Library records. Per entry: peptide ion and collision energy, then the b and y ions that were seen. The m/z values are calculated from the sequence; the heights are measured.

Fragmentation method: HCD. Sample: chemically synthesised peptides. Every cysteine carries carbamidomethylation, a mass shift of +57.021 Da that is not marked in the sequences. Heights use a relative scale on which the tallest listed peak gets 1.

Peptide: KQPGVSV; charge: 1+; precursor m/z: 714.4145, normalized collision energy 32
pic 118.0863 / 0.01 y1
pic 205.1183 / 0.04 y2
pic 257.1608 / 0.04 b2
pic 304.1867 / 0.02 y3
pic 361.2082 / 0.01 y4
pic 458.2609 / 1.00 y5
pic 510.3035 / 0.06 b5
pic 586.3195 / 0.03 y6
pic 597.3355 / 0.02 b6

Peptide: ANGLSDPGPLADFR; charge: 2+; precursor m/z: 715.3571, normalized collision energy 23
pic 243.1088 / 0.17 b3
pic 322.1874 / 0.17 y2
pic 356.1928 / 0.17 b4
pic 436.7349 / 0.06 y8++
pic 558.2518 / 0.28 b6
pic 622.8171 / 0.11 y12++
pic 718.3882 / 0.06 y6
pic 775.4097 / 0.06 y7
pic 872.4625 / 1.00 y8
pic 987.4894 / 0.17 y9
pic 1074.5215 / 0.39 y10

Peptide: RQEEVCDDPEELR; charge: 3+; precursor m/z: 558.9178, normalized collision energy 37
pic 175.1190 / 0.11 y1
pic 272.1297 / 0.02 b4++
pic 285.1670 / 0.05 b2
pic 288.2030 / 0.17 y2
pic 322.1741 / 0.24 y5++
pic 414.2096 / 0.15 b3
pic 417.2456 / 0.14 y3
pic 543.2521 / 0.75 b4
pic 546.2882 / 0.20 y4
pic 642.3206 / 0.40 b5
pic 643.3409 / 1.00 y5
pic 758.3679 / 0.08 y6
pic 802.3512 / 0.03 b6
pic 873.3948 / 0.10 y7
pic 917.3782 / 0.07 b7
pic 1032.4052 / 0.11 b8
pic 1033.4255 / 0.09 y8

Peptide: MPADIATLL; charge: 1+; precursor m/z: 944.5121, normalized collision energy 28
pic 229.1005 / 0.05 b2
pic 245.1860 / 0.02 y2
pic 300.1376 / 0.09 b3
pic 346.2336 / 0.03 y3
pic 415.1646 / 1.00 b4
pic 417.2708 / 0.02 y4
pic 528.2487 / 0.80 b5
pic 599.2858 / 0.71 b6
pic 700.3334 / 0.59 b7
pic 813.4175 / 0.47 b8

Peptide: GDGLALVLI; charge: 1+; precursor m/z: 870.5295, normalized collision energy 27
pic 245.1860 / 0.28 y2
pic 343.1612 / 0.20 b4
pic 414.1983 / 0.55 b5
pic 527.2824 / 0.71 b6
pic 626.3508 / 1.00 b7
pic 739.4349 / 0.48 b8

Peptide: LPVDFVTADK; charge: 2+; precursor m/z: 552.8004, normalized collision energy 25
pic 147.1128 / 0.02 y1
pic 211.1441 / 0.09 b2
pic 262.1397 / 0.01 y2
pic 310.2125 / 0.03 b3
pic 333.1768 / 0.01 y3
pic 425.2395 / 0.03 b4
pic 434.2245 / 0.02 y4
pic 447.7320 / 0.02 y8++
pic 496.2584 / 1.00 y9++
pic 533.2930 / 0.02 y5
pic 671.3763 / 0.01 b6
pic 680.3614 / 0.05 y6
pic 795.3883 / 0.17 y7
pic 894.4567 / 0.24 y8
pic 958.4880 / 0.02 b9
pic 991.5095 / 0.14 y9

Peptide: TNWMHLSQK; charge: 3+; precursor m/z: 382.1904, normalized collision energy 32
pic 147.1128 / 0.58 y1
pic 216.0979 / 0.52 b2
pic 238.1474 / 0.02 y4++
pic 275.1714 / 0.14 y2
pic 306.6768 / 0.57 y5++
pic 362.2034 / 1.00 y3
pic 372.1971 / 0.39 y6++
pic 392.1840 / 0.02 b6++
pic 402.1772 / 0.04 b3
pic 465.2367 / 0.13 y7++
pic 475.2875 / 0.70 y4
pic 522.2582 / 0.05 y8++
pic 612.3464 / 0.84 y5
pic 743.3868 / 0.46 y6
pic 783.3607 / 0.02 b6
pic 929.4662 / 0.02 y7

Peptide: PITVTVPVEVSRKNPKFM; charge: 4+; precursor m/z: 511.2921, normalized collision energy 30
pic 150.0583 / 0.04 y1
pic 211.1441 / 0.08 b2
pic 297.1267 / 0.07 y2
pic 312.1918 / 0.13 b3
pic 411.2602 / 0.11 b4
pic 477.9308 / 1.00 y12+++
pic 504.2764 / 0.05 y8++
pic 512.3079 / 0.29 b5
pic 522.2745 / 0.06 y4
pic 553.8106 / 0.13 y9++
pic 611.3763 / 0.12 b6
pic 618.3319 / 0.58 y10++
pic 636.3174 / 0.01 y5
pic 667.8661 / 0.29 y11++
pic 716.3925 / 0.70 y12++
pic 765.9267 / 0.02 y13++
pic 816.4505 / 0.03 y14++
pic 1235.6565 / 0.01 y10

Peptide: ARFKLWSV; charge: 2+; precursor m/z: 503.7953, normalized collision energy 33
pic 118.0863 / 0.26 y1
pic 205.1183 / 1.00 y2
pic 228.1455 / 0.14 b2
pic 308.7001 / 0.08 b5++
pic 375.2139 / 0.08 b3
pic 391.1976 / 0.11 y3
pic 401.7398 / 0.65 b6++
pic 445.2558 / 0.50 b7++
pic 503.3089 / 0.69 b4
pic 616.3929 / 0.96 b5
pic 779.4450 / 0.05 y6
pic 802.4722 / 0.76 b6
pic 889.5043 / 0.07 b7

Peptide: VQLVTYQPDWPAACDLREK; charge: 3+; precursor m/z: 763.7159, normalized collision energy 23
pic 228.1343 / 0.73 b2
pic 341.2183 / 0.42 b3
pic 440.2867 / 0.12 b4
pic 530.2662 / 0.04 y9++
pic 541.3344 / 0.03 b5
pic 545.3406 / 0.03 y4
pic 623.3058 / 0.07 y10++
pic 729.3457 / 0.34 y12++
pic 793.3750 / 0.13 y13++
pic 820.3982 / 0.02 y6
pic 832.4564 / 0.03 b7
pic 874.9067 / 0.24 y14++
pic 891.4353 / 0.01 y7
pic 925.4305 / 0.76 y15++
pic 962.4724 / 0.01 y8
pic 974.9647 / 0.61 y16++
pic 1031.5067 / 1.00 y17++
pic 1059.5251 / 0.09 y9
pic 1095.5360 / 0.01 y18++
pic 1245.6045 / 0.05 y10
pic 1457.6842 / 0.08 y12

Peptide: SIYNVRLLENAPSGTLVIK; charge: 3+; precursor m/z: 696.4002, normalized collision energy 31
pic 147.1128 / 0.14 y1
pic 201.1234 / 0.34 b2
pic 260.1969 / 0.14 y2
pic 359.2653 / 0.07 y3
pic 364.1867 / 0.04 b3
pic 407.7553 / 0.65 y8++
pic 443.2738 / 0.02 y9++
pic 472.3493 / 0.04 y4
pic 478.2296 / 0.02 b4
pic 544.8086 / 0.03 b9++
pic 573.3970 / 0.02 y5
pic 577.2980 / 0.02 b5
pic 601.8300 / 0.04 b10++
pic 630.4185 / 0.11 y6
pic 637.3486 / 0.09 b11++
pic 717.4505 / 0.23 y7
pic 733.3992 / 0.08 b6
pic 755.9512 / 0.07 y14++
pic 805.4854 / 0.05 y15++
pic 814.5033 / 1.00 y8
pic 846.4832 / 0.08 b7
pic 862.5069 / 0.14 y16++
pic 885.5404 / 0.08 y9
pic 944.0386 / 0.62 y17++
pic 959.5673 / 0.09 b8
pic 999.5833 / 0.07 y10
pic 1000.5806 / 0.04 y18++
pic 1088.6099 / 0.15 b9
pic 1128.6259 / 0.05 y11
pic 1202.6528 / 0.10 b10
pic 1273.6899 / 0.16 b11